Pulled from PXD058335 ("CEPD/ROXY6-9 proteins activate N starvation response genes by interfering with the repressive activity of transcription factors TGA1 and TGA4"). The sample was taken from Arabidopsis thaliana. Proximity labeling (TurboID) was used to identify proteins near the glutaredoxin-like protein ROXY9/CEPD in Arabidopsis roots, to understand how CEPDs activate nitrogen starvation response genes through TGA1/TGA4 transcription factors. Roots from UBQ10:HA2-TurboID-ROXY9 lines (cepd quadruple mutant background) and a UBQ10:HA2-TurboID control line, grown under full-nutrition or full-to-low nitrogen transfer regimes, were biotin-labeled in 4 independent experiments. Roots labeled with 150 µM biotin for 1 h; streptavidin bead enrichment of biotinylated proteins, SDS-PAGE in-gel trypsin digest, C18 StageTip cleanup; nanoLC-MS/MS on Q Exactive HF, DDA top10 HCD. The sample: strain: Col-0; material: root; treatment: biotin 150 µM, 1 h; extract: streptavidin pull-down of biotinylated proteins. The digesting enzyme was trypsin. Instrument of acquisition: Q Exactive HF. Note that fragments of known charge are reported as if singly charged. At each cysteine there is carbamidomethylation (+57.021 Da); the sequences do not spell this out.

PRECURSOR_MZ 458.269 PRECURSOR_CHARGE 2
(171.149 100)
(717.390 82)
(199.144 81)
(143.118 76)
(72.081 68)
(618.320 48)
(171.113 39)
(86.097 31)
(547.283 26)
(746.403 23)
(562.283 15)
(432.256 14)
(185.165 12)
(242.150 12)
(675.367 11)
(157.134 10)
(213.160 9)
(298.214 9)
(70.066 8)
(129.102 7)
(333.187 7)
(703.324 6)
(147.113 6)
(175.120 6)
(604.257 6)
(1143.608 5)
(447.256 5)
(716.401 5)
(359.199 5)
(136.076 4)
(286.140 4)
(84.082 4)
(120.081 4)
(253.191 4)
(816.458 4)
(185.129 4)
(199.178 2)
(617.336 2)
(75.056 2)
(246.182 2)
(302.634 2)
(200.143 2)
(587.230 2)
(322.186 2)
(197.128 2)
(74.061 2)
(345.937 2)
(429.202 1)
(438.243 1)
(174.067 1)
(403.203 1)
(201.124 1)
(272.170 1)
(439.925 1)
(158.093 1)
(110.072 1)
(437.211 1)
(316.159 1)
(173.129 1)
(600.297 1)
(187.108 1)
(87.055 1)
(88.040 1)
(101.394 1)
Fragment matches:
171.149: a2
717.390: y7
199.144: b2
143.118: int(VA-CO)
72.081: immonium V
618.320: y6
171.113: int(VA)
547.283: y5
432.256: y4
298.214: b3
333.187: y3
175.120: y1
359.199: y7++
286.140: int(VAN[+0.9840])
816.458: y8
74.061: immonium T
201.124: int(VT)
158.093: y1-NH3
316.159: y3-NH3
173.129: int(VT-CO)
Best candidate: VVVAN[+0.9840]VTGR - firm
Modifications: deamidation on N5
Monoisotopic mass: 914.5185 Da